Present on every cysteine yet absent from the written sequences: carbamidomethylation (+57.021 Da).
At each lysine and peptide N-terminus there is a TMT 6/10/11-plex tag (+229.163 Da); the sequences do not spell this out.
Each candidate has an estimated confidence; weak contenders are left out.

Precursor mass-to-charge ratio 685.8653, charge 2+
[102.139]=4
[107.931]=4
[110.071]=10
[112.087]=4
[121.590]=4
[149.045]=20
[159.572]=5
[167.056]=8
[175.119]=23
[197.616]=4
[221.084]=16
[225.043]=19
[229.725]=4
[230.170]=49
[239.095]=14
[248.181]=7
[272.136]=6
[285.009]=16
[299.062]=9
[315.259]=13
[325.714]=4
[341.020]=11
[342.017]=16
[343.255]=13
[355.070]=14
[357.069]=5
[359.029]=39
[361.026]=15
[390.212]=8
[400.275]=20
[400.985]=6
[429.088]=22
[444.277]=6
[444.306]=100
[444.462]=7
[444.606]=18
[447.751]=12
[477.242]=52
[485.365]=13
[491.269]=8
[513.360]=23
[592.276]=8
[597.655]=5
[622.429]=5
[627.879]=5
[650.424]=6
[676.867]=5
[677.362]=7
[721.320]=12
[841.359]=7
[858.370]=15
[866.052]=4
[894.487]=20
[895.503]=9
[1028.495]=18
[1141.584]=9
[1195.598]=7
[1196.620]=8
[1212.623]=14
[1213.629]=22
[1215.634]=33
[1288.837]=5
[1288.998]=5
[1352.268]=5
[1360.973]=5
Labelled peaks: y1 (175.119) | y3 (390.212) | y4 (477.242) | y5 (592.276) | y6 (721.320) | y7 (858.370) | y9 (1028.495) | b1 (343.255) | b2 (400.275) | b3 (513.360) | b4 (650.424) | b6 (894.487) | b6++ (447.751) | b7++ (491.269) | b9 (1196.620) | y2-NH3 (272.136) | y7-NH3 (841.359) | a1 (315.259) | a3 (485.365) | a4 (622.429) | precursor-H2O++ (676.867) | precursor-NH3++ (677.362) | imm(H) (110.071) | imm(R-NH3) (112.087) | intact tag (230.170)
Proposed sequence: LGIHEDSTNR
Probability: 99%
Modified residues: only the fixed ones; Precursor error: +0.6 ppm; Matched intensity: 41%; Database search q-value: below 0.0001; Precursor neutral mass: 1369.716 Da

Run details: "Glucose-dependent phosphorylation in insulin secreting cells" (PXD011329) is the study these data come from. Species of origin: Rattus norvegicus. Sample conditions: strain: INS-1E; material: cell lysate; medium: Krebs-Ringer bicarbonate HEPES buffer; multiplexed conditions: high glucose 16.7 mM and low glucose 2.5 mM at 5, 30 and 60 min. The peptides result from digestion with trypsin. Data acquired on LTQ Orbitrap Elite.